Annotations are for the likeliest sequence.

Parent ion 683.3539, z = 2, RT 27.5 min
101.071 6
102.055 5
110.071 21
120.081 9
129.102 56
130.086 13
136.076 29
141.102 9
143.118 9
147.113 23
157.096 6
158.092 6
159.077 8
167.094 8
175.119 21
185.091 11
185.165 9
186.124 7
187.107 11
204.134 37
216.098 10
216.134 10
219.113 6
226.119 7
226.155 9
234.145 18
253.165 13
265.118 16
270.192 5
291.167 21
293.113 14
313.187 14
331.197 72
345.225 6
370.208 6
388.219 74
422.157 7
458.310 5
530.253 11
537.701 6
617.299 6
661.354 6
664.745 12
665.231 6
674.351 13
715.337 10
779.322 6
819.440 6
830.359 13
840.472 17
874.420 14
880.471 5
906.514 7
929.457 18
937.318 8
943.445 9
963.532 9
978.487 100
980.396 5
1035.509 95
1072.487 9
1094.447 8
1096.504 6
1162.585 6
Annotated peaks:
y1-H2O: 129.102
y1-NH3: 130.086
imm Y: 136.076
y1: 147.113
y2-H2O: 216.134
y2: 234.145
b2-NH3: 253.165
b2: 270.192
y3-H2O: 313.187
y3: 331.197
precursor-H2O^2+: 674.351
b6: 819.440
b8: 1035.509
Possible peptides:
* IRYE(cam)SLTDPSK	35%
* something else	65%
Neutral mass: 1364.693 Da

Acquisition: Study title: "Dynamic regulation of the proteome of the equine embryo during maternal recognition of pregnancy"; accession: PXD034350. The sample material stems from Equus caballus. The sample: material: embryo (conceptus). Digestion of the proteins employed trypsin. For these measurements the instrument was Q Exactive HF and fragmentation was done by HCD.